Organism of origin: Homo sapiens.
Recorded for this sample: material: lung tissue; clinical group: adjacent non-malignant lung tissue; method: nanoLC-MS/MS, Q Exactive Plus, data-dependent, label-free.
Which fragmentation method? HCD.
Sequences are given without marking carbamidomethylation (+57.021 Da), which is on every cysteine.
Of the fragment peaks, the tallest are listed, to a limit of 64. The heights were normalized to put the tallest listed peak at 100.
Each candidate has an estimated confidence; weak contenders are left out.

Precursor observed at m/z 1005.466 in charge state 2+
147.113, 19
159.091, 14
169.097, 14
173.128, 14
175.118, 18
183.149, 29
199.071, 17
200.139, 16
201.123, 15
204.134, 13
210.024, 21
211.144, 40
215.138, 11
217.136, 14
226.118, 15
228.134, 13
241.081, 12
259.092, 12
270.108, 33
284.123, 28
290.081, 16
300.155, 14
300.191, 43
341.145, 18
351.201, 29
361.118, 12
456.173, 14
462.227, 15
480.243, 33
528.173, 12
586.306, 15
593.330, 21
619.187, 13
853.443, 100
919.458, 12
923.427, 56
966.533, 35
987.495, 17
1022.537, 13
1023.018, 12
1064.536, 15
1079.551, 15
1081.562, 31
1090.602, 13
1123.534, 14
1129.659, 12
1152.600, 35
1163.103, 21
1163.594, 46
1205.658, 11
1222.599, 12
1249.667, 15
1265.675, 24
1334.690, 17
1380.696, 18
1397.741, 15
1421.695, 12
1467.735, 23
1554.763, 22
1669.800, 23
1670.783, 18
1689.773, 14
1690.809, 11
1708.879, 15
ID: DGPADSSDLADLPYIEFGK
Confidence in the match: very strong, 99%
Formula: C89H132N20O33
Theoretical neutral mass: 2008.9266 Da
Organism: Homo sapiens
Precursor neutral mass: 2008.917 Da
Interpreted peaks: y1 (147.113); int(PA) (169.097); int(LP-CO) (183.149); y2 (204.134); int(LP) (211.144); int(GPA) (226.118); b3 (270.108); int(PAD) (284.123); int(DLA) (300.155); b4 (341.145); y3 (351.201); b5 (456.173); y4-H2O (462.227); y4 (480.243); y5 (593.330); y7 (853.443); y17(2+) (919.458); y8 (966.533); y9-NH3 (1064.536); y9 (1081.562); y10 (1152.600); y11 (1265.675); y12 (1380.696); y13 (1467.735); y14 (1554.763); y15 (1669.800)